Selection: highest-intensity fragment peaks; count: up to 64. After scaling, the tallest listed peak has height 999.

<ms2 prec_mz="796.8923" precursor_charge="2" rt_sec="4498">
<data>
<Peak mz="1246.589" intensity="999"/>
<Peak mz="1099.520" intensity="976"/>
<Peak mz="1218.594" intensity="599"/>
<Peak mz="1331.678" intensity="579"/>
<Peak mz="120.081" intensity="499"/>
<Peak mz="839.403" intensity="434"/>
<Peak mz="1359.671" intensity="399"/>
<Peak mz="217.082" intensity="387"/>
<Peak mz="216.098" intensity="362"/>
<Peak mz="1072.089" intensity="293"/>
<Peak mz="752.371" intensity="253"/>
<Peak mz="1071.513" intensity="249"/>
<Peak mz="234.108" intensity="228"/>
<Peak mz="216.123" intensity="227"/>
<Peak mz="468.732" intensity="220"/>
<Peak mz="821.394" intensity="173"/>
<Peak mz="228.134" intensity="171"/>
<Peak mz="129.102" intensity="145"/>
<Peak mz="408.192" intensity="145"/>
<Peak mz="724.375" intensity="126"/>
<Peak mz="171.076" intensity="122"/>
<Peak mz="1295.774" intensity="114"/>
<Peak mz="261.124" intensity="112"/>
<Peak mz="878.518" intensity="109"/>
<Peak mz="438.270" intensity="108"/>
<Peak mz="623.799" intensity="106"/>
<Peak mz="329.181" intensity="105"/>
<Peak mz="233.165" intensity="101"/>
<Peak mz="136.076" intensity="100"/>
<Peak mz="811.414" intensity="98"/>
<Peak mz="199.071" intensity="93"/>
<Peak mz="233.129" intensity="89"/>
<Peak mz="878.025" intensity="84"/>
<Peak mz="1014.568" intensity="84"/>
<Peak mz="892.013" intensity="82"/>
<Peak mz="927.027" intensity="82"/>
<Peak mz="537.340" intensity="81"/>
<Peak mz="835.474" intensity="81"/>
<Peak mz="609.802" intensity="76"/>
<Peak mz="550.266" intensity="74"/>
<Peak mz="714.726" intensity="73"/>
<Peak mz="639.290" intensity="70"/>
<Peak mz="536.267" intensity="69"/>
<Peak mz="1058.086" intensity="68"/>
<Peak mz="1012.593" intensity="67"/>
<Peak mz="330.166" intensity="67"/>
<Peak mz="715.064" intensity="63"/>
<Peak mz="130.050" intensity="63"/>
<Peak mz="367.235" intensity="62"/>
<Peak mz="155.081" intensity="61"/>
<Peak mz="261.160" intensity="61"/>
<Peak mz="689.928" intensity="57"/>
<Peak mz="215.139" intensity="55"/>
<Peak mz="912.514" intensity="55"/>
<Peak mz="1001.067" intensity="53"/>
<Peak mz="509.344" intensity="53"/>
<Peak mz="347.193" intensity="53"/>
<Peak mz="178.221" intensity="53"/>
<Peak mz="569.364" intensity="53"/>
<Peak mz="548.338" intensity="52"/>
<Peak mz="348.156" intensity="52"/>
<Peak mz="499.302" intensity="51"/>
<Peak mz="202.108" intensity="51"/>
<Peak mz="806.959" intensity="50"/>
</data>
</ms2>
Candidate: FDRGYISPYFINT
How sure: confident, 99%
Modified residues: none
Chemical formula: C76H105N17O21
Theoretical neutral mass: 1591.7671 Da
Error: +1.9 ppm
Matched intensity: 71%
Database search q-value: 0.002
Species: Homo sapiens
Ions assigned:
  234.108 y(2)
  347.193 y(3)
  639.290 b(5)
  752.371 b(6)
  839.403 b(7)
  468.732 b(8)^2
  1099.520 b(9)
  550.266 b(9)^2
  1246.589 b(10)
  623.799 b(10)^2
  1359.671 b(11)
  216.098 y(2)-H2O
  217.082 y(2)-NH3
  329.181 y(3)-H2O
  330.166 y(3)-NH3
  821.394 b(7)-H2O
  724.375 a(6)
  811.414 a(7)
  1218.594 a(10)
  1331.678 a(11)
  228.134 internal IN
  233.129 internal PY-CO
  233.165 internal FI-CO
  261.124 internal PY
  261.160 internal FI
  348.156 internal SPY
  408.192 internal PYF
  120.081 immonium F
  136.076 immonium Y

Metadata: The sample was prepared from Homo sapiens. The study maps HLA class I peptides presented by primary hepatocytes isolated from liver tissue of patients with HBV infection and/or hepatocellular carcinoma, to find HBV-derived and tumour-associated antigen peptides for immunotherapy. Hepatocytes from tumour-free and tumour tissues were isolated without perfusion, HLA-I complexes were immunoprecipitated, and the eluted peptides were identified by LC-MS/MS. Recorded for this sample: extract: HLA-I bound peptides (immunoprecipitation). The peptides were not produced by a protease digestion step. Spectra were recorded on Orbitrap Fusion Lumos using HCD fragmentation.